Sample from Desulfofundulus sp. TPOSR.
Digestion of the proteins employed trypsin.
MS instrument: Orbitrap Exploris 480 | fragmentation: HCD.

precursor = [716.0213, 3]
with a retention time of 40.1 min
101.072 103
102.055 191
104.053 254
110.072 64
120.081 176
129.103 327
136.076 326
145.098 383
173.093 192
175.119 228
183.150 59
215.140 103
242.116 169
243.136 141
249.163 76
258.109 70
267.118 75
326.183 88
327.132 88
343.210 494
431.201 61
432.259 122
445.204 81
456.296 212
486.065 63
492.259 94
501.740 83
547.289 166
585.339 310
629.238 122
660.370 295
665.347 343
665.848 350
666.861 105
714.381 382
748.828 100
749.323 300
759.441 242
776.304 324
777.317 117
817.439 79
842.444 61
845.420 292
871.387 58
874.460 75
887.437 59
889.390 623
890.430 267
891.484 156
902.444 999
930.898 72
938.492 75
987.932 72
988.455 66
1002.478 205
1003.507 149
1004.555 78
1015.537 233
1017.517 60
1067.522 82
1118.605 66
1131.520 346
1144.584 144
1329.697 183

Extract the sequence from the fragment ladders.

The neutral mass calculated from the precursor m/z 716.0213 and charge 3+ is 2145.042 Da.

Start at 19.018 (water plus a proton) and follow the y series from the C-terminus:
y1 175.119: +156.101 = R
y3 343.210: +168.091 = maybe A + P; order not shown
y4 456.296: +113.086 = L/I
y5 585.339: +129.043 = E
y6 714.381: +129.042 = E
y7 845.420: +131.039 = M
y8 902.444: +57.024 = G
y9 1015.537: +113.093 = L/I
y10 1144.584: +129.047 = E
End of the y ladder to MH+: 1001.47 = a stretch that the mass alone does not identify

The b-ion series, read from the N-terminus, with a start of 1.007 (one proton):
b(n) 629.238: +628.231 = a stretch that the mass alone does not identify
b(n) 776.304: +147.066 = F
b(n) 889.390: +113.086 = L/I
b(n) 1002.478: +113.088 = L/I
b(n) 1131.520: +129.042 = E

Putting the steps together: (628.231 Da)FLLELGMEEL(168.091 Da)R. This is not a full sequence. Read L as L or I.

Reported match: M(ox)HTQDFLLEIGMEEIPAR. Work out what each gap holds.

- M(ox)HTQD: calculated 628.228, observed 628.231
- PA: calculated 168.090, observed 168.091
Whole peptide: calculated 2145.023 Da, measured 2145.042.

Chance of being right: 99%
Ion assignments: 175.12 y1 +R; 343.21 y3 +PA; 456.30 y4 +I; 585.34 y5 +E; 714.38 y6 +E; 845.42 y7 +M; 902.44 y8 +G; 1015.54 y9 +I; 1144.58 y10 +E; 629.24 b5; 776.30 b6 +F; 889.39 b7 +L; 445.20 b7++; 1002.48 b8 +L; 501.74 b8++; 1131.52 b9 +E; 326.18 y3-NH3; 871.39 b7-H2O; 1067.52 b9-CH4SO; 215.14 int(LE-CO); 243.14 int(LE); 431.20 int(EIGM); 101.07 Imm-Q; 102.06 Imm-E; 104.05 Imm-M; 110.07 Imm-H; 120.08 Imm-F